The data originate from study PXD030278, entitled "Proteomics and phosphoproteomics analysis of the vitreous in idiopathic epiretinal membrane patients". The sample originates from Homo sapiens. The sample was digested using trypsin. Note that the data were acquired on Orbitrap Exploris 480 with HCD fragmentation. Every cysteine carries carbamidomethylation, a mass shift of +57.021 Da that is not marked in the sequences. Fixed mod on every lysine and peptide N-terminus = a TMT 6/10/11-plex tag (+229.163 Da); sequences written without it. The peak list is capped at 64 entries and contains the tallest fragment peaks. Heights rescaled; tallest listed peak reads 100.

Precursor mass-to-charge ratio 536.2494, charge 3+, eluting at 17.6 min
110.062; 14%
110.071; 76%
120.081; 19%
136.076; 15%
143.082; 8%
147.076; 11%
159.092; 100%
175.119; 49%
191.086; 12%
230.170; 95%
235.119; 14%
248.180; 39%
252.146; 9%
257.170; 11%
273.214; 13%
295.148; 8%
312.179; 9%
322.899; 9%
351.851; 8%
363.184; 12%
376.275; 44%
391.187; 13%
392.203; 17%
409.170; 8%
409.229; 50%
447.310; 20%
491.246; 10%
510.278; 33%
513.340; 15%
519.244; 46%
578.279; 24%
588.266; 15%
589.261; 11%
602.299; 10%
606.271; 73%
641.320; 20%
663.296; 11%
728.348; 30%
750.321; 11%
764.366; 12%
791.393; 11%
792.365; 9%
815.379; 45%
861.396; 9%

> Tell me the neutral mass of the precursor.
1605.726 Da, obtained as 3 × (m/z − 1.00728).

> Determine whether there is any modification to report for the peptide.
Yes. To be listed: deamidation on Q2.

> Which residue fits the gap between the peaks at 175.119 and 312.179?
Observed difference: 137.060. Matching residue: histidine (H). Residue mass: 137.059.

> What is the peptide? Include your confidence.
CQ(deam)SWSSMTPHR (0.99)

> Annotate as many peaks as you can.
159.092 Imm-W | 230.170 cleaved tag | 110.071 Imm-H | 606.271 b(3) | 409.229 y(3) | 175.119 y(1) | 519.244 b(2) | 815.379 y(7) | 510.278 y(4) | 728.348 y(6) | 578.279 a(3) | 641.320 y(5) | 392.203 y(3)-NH3 | 588.266 b(3)-H2O | 235.119 internal-PH | 491.246 a(2) | 312.179 y(2) | 792.365 b(4) | 295.148 y(2)-NH3